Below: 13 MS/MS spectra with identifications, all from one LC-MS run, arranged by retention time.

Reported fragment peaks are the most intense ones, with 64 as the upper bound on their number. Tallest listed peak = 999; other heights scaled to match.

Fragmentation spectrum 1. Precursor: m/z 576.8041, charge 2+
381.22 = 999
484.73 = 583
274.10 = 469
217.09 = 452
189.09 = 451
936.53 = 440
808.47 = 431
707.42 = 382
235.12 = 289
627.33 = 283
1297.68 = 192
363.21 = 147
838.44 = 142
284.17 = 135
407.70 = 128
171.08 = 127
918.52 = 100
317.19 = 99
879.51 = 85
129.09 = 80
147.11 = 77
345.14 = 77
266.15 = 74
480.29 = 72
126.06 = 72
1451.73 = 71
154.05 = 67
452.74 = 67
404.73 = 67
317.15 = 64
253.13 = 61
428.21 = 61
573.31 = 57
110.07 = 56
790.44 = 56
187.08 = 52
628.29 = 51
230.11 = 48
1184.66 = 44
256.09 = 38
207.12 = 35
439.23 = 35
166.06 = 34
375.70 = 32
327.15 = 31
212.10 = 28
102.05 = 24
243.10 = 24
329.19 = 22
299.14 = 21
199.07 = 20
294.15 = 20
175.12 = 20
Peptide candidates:
* SEGATGGLVPHK 0.99
Share of listed intensity explained: 59%
Measured neutral mass: 1151.594 Da
Peaks accounted for: 102.05 (imm(E)); 110.07 (imm(H)); 189.09 (a2); 199.07 (b2-H2O); 207.12 (internal PH-CO); 212.10 (internal GAT-H2O); 230.11 (internal GAT); 235.12 (internal PH); 256.09 (b3-H2O); 274.10 (b3); 284.17 (y2); 317.15 (a4); 317.19 (y6-NH3++); 345.14 (b4); 363.21 (y3-H2O); 381.22 (y3); 480.29 (y4); 707.42 (y7); 808.47 (y8); 879.51 (y9); 918.52 (y10-H2O); 936.53 (y10)

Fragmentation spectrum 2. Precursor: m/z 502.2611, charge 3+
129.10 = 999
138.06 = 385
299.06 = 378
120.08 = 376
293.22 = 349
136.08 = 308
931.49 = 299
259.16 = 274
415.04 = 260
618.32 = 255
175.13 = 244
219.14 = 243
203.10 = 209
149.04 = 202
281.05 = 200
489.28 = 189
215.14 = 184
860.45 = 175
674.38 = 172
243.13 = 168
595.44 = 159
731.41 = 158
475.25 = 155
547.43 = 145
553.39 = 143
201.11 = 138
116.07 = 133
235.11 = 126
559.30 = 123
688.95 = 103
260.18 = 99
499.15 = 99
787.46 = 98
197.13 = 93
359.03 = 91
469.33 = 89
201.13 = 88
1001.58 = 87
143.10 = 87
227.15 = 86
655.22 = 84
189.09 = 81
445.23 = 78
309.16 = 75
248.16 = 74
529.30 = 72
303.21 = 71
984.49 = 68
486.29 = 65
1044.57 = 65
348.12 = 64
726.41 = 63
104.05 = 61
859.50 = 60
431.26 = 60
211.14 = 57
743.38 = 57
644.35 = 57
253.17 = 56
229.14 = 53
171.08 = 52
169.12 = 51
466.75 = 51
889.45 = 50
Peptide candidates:
* AM[Oxidation]ELIAELEGEKR 0.90
Share of listed intensity explained: 14%
Measured neutral mass: 1503.761 Da
Peaks accounted for: 104.05 (imm(M)); 303.21 (y2); 348.12 (b3); 489.28 (y4); 618.32 (y5); 731.41 (y6); 860.45 (y7); 931.49 (y8); 1044.57 (y9)

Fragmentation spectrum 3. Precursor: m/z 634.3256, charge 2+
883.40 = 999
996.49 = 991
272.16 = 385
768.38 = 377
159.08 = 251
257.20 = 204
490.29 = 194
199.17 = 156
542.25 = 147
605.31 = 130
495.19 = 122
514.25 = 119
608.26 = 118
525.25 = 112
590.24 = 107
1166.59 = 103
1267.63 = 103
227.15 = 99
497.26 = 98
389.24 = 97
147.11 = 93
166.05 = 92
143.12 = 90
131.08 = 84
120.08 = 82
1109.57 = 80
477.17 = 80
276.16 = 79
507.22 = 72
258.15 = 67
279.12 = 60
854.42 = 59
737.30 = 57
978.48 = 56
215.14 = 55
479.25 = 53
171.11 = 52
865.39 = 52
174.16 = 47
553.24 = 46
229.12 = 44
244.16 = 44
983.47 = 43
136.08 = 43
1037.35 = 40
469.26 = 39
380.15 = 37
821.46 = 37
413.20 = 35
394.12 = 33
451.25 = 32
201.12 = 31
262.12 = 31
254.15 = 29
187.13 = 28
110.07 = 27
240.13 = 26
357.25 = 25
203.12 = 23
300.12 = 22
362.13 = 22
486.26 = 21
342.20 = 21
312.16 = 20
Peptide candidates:
* TGIIDYDTLEK 0.99
Share of listed intensity explained: 66%
Measured neutral mass: 1266.637 Da
Peaks accounted for: 131.08 (a2); 136.08 (imm(Y)); 143.12 (internal GI-CO); 147.11 (y1); 159.08 (b2); 171.11 (internal GI); 201.12 (internal ID-CO); 215.14 (internal TL); 229.12 (internal ID); 254.15 (b3-H2O); 258.15 (y2-H2O); 272.16 (b3); 276.16 (y2); 342.20 (internal IID); 362.13 (internal YDT-H2O); 380.15 (internal YDT); 389.24 (y3); 394.12 (internal DYD); 490.29 (y4); 605.31 (y5); 768.38 (y6); 865.39 (y7-H2O); 883.40 (y7); 978.48 (y8-H2O); 996.49 (y8); 1109.57 (y9); 1166.59 (y10); 1267.63 (p)

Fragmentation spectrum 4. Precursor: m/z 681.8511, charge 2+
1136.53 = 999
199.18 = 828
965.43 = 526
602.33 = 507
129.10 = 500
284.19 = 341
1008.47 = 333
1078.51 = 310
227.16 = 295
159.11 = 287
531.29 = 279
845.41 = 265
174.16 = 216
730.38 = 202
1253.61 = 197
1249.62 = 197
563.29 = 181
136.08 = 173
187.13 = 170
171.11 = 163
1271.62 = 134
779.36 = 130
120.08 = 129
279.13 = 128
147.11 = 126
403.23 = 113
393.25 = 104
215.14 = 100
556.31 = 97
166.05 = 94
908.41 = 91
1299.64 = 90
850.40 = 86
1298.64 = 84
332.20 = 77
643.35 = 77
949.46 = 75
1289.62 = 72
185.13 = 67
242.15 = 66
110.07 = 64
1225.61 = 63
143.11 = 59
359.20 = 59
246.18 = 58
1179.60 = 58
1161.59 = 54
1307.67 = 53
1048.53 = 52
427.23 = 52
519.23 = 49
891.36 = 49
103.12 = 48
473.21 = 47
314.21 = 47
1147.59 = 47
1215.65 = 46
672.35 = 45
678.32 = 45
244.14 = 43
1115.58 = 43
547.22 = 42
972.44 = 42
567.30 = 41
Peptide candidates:
* ILGAYDSSYFVK 0.99
Share of listed intensity explained: 35%
Measured neutral mass: 1361.688 Da
Peaks accounted for: 120.08 (imm(F)); 129.10 (y1-H2O); 136.08 (imm(Y)); 242.15 (internal LGA); 246.18 (y2); 284.19 (b3); 393.25 (y3); 556.31 (y4); 643.35 (y5); 730.38 (y6); 845.41 (y7); 1008.47 (y8); 1136.53 (y10); 1249.62 (y11)

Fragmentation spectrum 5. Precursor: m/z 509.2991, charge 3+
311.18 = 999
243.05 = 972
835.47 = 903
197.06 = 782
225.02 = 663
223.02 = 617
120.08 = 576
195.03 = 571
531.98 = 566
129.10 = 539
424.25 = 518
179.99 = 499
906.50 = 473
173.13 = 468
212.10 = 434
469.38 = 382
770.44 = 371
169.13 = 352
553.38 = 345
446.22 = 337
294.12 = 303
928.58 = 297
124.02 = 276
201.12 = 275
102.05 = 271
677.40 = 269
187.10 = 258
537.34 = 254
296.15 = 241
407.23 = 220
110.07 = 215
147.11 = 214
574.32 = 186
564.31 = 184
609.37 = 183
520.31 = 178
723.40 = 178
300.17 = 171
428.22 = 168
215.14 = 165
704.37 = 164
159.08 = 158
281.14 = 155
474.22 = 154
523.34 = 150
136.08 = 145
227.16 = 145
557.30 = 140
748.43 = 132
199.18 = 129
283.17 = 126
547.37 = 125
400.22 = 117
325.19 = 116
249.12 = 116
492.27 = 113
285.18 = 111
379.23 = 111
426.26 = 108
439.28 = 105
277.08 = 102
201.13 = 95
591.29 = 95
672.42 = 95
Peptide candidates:
* TVVTLLEPVQGEIK 0.90
Share of listed intensity explained: 10%
Measured neutral mass: 1524.875 Da
Peaks accounted for: 102.05 (imm(E)); 147.11 (y1); 173.13 (a2); 201.12 (b2); 557.30 (y5-NH3); 574.32 (y5); 770.44 (y7)

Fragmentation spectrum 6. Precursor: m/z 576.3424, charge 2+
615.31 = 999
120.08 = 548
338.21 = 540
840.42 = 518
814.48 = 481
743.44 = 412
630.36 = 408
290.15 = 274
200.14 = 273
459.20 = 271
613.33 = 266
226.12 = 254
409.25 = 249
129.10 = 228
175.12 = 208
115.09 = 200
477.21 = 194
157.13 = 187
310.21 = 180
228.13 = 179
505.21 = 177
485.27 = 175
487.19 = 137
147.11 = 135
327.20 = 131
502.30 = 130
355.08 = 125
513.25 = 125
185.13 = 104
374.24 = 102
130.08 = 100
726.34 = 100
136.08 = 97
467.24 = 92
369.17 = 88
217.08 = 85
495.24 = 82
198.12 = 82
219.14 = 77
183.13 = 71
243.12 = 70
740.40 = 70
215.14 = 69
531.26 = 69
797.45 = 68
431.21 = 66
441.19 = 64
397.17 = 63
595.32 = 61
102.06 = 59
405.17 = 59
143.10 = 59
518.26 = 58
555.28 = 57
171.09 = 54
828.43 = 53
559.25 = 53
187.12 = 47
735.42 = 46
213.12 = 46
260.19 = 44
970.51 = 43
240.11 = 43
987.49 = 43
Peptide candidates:
* [Gln->pyro-Glu]-QLIALQQNIK 0.99
Share of listed intensity explained: 29%
Measured neutral mass: 1150.670 Da
Peaks accounted for: 147.11 (y1); 260.19 (y2); 310.21 (a3); 338.21 (b3); 374.24 (y3); 409.25 (b4); 502.30 (y4); 613.33 (y5-NH3); 630.36 (y5); 743.44 (y6); 797.45 (y7-NH3); 814.48 (y7)

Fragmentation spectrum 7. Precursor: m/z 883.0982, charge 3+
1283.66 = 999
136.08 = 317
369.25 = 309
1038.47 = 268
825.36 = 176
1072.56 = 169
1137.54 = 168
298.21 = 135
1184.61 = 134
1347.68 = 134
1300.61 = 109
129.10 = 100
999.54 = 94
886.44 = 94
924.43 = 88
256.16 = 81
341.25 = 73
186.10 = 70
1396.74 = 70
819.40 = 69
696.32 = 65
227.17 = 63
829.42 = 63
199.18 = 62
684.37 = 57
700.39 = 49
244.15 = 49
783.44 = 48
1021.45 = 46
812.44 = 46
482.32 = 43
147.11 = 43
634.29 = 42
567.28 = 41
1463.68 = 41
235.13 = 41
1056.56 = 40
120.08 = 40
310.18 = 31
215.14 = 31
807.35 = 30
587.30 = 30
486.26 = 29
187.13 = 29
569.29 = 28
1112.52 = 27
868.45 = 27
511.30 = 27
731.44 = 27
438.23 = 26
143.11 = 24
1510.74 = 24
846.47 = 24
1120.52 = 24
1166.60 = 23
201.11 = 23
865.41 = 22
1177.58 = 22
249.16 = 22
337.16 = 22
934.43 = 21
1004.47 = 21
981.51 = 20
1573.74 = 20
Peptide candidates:
* KDELTLEGIGQYYVNVEEEQYK 0.99
Share of listed intensity explained: 44%
Measured neutral mass: 2646.273 Da
Peaks accounted for: 136.08 (imm(Y)); 147.11 (y1); 215.14 (internal LT); 310.18 (y2); 438.23 (y3); 486.26 (b4); 567.28 (y4); 569.29 (b5-H2O); 587.30 (b5); 696.32 (y5); 700.39 (b6); 807.35 (y6-H2O); 825.36 (y6); 829.42 (b7); 868.45 (b8-H2O); 886.44 (b8); 924.43 (y7); 999.54 (b9); 1021.45 (y8-NH3); 1038.47 (y8); 1056.56 (b10); 1120.52 (y9-NH3); 1137.54 (y9); 1166.60 (b11-H2O); 1184.61 (b11); 1300.61 (y10); 1347.68 (b12); 1463.68 (y11); 1510.74 (b13)

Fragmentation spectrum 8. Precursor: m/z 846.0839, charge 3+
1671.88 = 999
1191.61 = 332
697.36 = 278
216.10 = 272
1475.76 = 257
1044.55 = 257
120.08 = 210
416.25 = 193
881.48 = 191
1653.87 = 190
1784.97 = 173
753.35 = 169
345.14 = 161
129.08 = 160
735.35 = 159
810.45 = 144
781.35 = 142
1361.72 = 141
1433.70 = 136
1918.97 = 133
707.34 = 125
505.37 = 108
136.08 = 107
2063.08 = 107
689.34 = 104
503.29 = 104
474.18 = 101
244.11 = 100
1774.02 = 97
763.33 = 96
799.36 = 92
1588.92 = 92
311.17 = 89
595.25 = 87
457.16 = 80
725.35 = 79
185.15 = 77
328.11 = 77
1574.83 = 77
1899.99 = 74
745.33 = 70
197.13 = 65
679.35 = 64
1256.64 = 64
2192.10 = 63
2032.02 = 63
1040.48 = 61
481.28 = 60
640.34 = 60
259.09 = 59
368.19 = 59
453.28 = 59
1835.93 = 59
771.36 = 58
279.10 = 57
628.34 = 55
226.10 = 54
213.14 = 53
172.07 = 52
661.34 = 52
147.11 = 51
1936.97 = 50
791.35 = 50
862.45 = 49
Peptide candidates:
* TNEEYDLPVNGLFYAIGHSPATK 0.99
Share of listed intensity explained: 63%
Measured neutral mass: 2535.230 Da
Peaks accounted for: 120.08 (imm(F)); 136.08 (imm(Y)); 197.13 (internal PV); 216.10 (b2); 259.09 (internal EE); 279.10 (internal YD); 311.17 (internal PVN); 328.11 (b3-NH3); 345.14 (b3); 368.19 (internal PVNG); 416.25 (y4); 474.18 (b4); 481.28 (internal PVNGL); 503.29 (y5); 640.34 (y6); 679.35 (y7-H2O); 697.36 (y7); 810.45 (y8); 881.48 (y9); 1044.55 (y10); 1191.61 (y11); 1361.72 (y13); 1475.76 (y14); 1574.83 (y15); 1653.87 (y16-H2O); 1671.88 (y16); 1784.97 (y17); 1899.99 (y18); 2063.08 (y19); 2192.10 (y20)

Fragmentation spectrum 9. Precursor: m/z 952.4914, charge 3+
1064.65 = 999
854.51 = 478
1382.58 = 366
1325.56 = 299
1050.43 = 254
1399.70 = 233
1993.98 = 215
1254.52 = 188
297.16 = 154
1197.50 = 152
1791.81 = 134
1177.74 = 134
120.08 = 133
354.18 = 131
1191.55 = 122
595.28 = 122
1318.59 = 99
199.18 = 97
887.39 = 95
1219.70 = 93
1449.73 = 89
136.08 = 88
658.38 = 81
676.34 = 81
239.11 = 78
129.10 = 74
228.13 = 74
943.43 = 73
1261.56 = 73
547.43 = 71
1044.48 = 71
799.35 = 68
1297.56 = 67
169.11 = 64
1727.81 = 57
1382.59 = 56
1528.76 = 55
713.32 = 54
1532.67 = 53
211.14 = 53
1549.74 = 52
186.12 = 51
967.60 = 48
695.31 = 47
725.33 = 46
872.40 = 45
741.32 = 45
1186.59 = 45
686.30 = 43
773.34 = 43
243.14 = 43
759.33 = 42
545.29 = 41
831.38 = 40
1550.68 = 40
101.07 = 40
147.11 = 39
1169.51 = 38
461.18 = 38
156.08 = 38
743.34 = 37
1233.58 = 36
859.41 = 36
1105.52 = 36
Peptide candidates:
* [Acetyl]-M[Oxidation]DRPQSNYFGAGPAQLPLPVLQQAAK 0.99
Share of listed intensity explained: 63%
Measured neutral mass: 2854.452 Da
Peaks accounted for: 101.07 (imm(Q)); 120.08 (imm(F)); 129.10 (y1-H2O); 136.08 (imm(Y)); 147.11 (y1); 211.14 (internal LP); 297.16 (internal PAQ); 354.18 (internal GPAQ); 461.18 (b3); 658.38 (y6); 686.30 (b5); 854.51 (y8); 967.60 (y9); 1050.43 (b8); 1064.65 (y10); 1177.74 (y11); 1197.50 (b9); 1254.52 (b10); 1261.56 (b11-CH4SO); 1297.56 (a11); 1318.59 (b12-CH4SO); 1325.56 (b11); 1382.58 (b12); 1532.67 (b14-H2O); 1550.68 (b14); 1727.81 (b16-CH4SO); 1791.81 (b16)

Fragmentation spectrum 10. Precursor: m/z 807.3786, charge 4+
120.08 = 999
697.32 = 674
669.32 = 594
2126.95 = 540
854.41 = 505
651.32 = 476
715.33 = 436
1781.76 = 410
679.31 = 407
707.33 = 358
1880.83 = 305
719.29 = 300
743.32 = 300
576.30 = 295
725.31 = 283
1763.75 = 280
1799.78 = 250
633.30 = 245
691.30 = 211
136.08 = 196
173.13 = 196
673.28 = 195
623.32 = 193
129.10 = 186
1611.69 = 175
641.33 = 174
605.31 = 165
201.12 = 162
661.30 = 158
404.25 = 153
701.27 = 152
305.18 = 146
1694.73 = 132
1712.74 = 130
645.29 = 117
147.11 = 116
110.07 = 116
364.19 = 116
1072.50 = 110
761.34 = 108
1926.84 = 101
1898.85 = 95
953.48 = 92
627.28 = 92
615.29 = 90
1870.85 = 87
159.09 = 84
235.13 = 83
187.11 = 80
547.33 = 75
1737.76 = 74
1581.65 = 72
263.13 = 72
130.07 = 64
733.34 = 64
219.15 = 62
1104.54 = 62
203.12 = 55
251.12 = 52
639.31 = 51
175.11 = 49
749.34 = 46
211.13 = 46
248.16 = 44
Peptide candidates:
* TVYVEHDIDGTHEDTSVLDFVFMGDVGTK 0.99
Share of listed intensity explained: 42%
Measured neutral mass: 3225.485 Da
Peaks accounted for: 110.07 (imm(H)); 120.08 (imm(F)); 136.08 (imm(Y)); 173.13 (a2); 187.11 (internal SV); 201.12 (b2); 248.16 (y2); 305.18 (y3); 364.19 (b3); 404.25 (y4); 576.30 (y6); 854.41 (y8); 953.48 (y9); 1072.50 (b9); 1611.69 (b14); 1694.73 (b15-H2O); 1712.74 (b15); 1781.76 (b16-H2O); 1799.78 (b16); 1870.85 (a17); 1880.83 (b17-H2O); 1898.85 (b17); 2126.95 (b19)

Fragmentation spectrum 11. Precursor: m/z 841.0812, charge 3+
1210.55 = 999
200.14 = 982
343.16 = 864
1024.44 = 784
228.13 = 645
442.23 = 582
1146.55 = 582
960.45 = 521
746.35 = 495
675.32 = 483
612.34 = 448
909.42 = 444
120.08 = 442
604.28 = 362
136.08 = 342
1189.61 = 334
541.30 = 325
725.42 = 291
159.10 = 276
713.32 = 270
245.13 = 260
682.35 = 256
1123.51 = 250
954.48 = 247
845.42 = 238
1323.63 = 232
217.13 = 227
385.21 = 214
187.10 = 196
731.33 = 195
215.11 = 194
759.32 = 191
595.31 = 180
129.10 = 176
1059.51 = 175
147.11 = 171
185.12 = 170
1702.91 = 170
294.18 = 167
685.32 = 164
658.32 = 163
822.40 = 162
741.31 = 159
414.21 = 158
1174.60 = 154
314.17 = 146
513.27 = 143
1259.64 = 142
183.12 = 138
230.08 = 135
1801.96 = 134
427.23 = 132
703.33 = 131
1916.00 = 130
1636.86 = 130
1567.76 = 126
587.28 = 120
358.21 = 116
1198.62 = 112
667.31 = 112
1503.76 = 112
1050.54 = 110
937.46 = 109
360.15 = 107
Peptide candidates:
* NIDVVAINDPFISVDYAAYM[Oxidation]FK 0.99
Share of listed intensity explained: 72%
Measured neutral mass: 2520.222 Da
Peaks accounted for: 120.08 (imm(F)); 129.10 (y1-H2O); 136.08 (imm(Y)); 200.14 (a2); 228.13 (b2); 245.13 (internal PF); 294.18 (y2); 314.17 (internal DVV); 343.16 (b3); 358.21 (internal PFI); 385.21 (internal DVVA); 442.23 (b4); 541.30 (b5); 595.31 (b6-NH3); 604.28 (y4); 612.34 (b6); 675.32 (y5); 682.35 (y6-CH4SO); 725.42 (b7); 746.35 (y6); 845.42 (y7-CH4SO); 909.42 (y7); 937.46 (b9-NH3); 954.48 (b9); 960.45 (y8-CH4SO); 1024.44 (y8); 1059.51 (y9-CH4SO); 1123.51 (y9); 1146.55 (y10-CH4SO); 1198.62 (b11); 1210.55 (y10); 1259.64 (y11-CH4SO); 1323.63 (y11); 1503.76 (y13-CH4SO); 1567.76 (y13)

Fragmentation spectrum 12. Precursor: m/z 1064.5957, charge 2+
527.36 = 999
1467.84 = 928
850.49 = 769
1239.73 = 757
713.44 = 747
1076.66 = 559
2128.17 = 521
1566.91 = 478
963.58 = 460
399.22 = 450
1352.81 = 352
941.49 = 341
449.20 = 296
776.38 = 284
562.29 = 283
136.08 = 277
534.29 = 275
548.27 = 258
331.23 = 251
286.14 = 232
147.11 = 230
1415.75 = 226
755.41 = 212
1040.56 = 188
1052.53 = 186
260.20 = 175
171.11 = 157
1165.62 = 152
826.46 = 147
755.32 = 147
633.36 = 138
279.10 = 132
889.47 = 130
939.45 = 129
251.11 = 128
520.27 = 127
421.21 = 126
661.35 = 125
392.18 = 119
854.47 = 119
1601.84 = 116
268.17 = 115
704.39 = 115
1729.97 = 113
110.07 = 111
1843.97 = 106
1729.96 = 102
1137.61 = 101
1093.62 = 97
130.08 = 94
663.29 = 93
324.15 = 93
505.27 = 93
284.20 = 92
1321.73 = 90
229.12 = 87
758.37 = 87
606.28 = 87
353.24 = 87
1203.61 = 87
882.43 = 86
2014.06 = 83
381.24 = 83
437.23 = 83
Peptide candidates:
* LGLDYVDLYLIHWPVALK 0.99
Share of listed intensity explained: 73%
Measured neutral mass: 2127.177 Da
Peaks accounted for: 110.07 (imm(H)); 136.08 (imm(Y)); 171.11 (b2); 229.12 (internal LD); 260.20 (y2); 268.17 (internal PVA); 279.10 (internal DY); 284.20 (b3); 286.14 (internal GLD); 324.15 (internal HW); 331.23 (y3); 392.18 (internal LDY); 399.22 (b4); 437.23 (internal IHW); 449.20 (internal GLDY); 505.27 (internal DLYL); 527.36 (y5); 534.29 (a5); 562.29 (b5); 633.36 (a6); 661.35 (b6); 713.44 (y6); 758.37 (b7-H2O); 776.38 (b7); 850.49 (y7); 889.47 (b8); 963.58 (y8); 1052.53 (b9); 1076.66 (y9); 1165.62 (b10); 1239.73 (y10); 1352.81 (y11); 1415.75 (b12); 1467.84 (y12); 1566.91 (y13); 1601.84 (b13); 1729.97 (y14)

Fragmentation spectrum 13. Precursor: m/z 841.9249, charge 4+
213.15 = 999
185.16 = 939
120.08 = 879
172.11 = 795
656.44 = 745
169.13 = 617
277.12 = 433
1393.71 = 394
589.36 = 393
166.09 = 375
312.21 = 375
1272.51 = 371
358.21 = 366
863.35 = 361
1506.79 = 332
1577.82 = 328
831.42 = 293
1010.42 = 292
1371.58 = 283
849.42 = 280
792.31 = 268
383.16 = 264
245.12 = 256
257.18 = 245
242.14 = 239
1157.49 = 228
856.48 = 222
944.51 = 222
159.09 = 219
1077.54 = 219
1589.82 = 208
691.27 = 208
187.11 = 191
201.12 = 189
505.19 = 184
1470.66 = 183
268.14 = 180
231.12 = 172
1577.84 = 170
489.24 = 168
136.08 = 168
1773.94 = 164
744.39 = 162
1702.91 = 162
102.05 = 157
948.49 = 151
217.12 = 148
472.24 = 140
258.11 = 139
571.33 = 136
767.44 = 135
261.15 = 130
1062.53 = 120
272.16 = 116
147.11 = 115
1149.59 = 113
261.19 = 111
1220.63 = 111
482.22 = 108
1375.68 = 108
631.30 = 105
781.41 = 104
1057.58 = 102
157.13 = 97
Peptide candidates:
* QIIITDTALESIAGFEELDEVEVFNVNNNK 0.90
Share of listed intensity explained: 17%
Measured neutral mass: 3363.670 Da
Peaks accounted for: 102.05 (imm(E)); 120.08 (imm(F)); 147.11 (y1); 245.12 (y4++); 261.15 (y2); 489.24 (y4); 767.44 (b7-H2O); 849.42 (y7); 856.48 (b8); 948.49 (y8); 1077.54 (y9); 1702.91 (b16)

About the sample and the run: The enzyme used for digestion was trypsin.